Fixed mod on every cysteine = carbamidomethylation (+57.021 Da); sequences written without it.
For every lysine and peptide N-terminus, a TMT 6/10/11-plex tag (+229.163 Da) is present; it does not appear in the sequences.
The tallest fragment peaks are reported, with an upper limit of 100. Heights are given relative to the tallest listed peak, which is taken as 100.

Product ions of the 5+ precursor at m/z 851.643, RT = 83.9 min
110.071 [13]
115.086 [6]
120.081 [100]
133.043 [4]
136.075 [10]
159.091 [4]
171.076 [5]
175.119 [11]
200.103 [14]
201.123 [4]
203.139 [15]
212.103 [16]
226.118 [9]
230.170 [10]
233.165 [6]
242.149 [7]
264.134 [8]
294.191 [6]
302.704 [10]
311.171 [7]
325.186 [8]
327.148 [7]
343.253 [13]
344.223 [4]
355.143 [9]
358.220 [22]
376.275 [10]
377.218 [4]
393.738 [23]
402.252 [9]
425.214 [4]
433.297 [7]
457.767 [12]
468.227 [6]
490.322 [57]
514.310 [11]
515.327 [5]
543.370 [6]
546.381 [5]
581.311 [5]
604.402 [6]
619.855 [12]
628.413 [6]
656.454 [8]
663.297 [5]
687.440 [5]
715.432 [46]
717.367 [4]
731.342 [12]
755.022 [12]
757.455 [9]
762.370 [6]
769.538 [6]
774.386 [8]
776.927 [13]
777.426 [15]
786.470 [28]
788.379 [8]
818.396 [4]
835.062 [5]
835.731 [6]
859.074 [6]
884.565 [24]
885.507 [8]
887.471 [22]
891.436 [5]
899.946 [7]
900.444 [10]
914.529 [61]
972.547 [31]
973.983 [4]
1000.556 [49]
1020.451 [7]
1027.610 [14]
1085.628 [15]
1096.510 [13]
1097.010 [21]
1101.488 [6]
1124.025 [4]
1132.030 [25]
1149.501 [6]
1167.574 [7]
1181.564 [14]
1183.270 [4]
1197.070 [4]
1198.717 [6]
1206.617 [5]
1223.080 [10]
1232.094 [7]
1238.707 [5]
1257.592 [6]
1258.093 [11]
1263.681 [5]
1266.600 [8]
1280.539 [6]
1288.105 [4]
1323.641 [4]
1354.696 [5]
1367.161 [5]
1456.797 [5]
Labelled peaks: 120.081 immonium F, 914.529 b6+, 490.322 b2+, 715.432 b4+, 786.470 b5+, 203.139 y2+, 1027.610 b7+, 110.071 immonium H, 343.253 b1+, 230.170 intact tag, 311.171 internal VPN, 663.297 internal PNAGHW, 1238.707 b9-H2O+, 687.440 a4+, 1206.617 b28+++, 159.091 immonium W, 425.214 internal PQAQ
Peptide call: LFPQAQIQTVPNAGHWVHSDKPQDFMDAVTSFLA
Est. probability: 0.60
Measured neutral mass: 4253.179 Da
Apparently also in the isolation window: ISLLLDPGSFMESDMFVEHR (3+), giving 175.119 y1+, 543.370 b3+, 656.454 b4+, 769.538 b5+, 818.396 y6+, 884.565 b6+, 1020.451 y8+, 1149.501 y9+, 1280.539 y10+

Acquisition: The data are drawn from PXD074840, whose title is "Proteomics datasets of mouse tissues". The sample was taken from Mus musculus. Conditions of this sample: strain: C57BL/6N; sex: male and female mixed in TMT set. The proteins underwent trypsin digestion. Instrument: Orbitrap Exploris 240; fragmentation: HCD.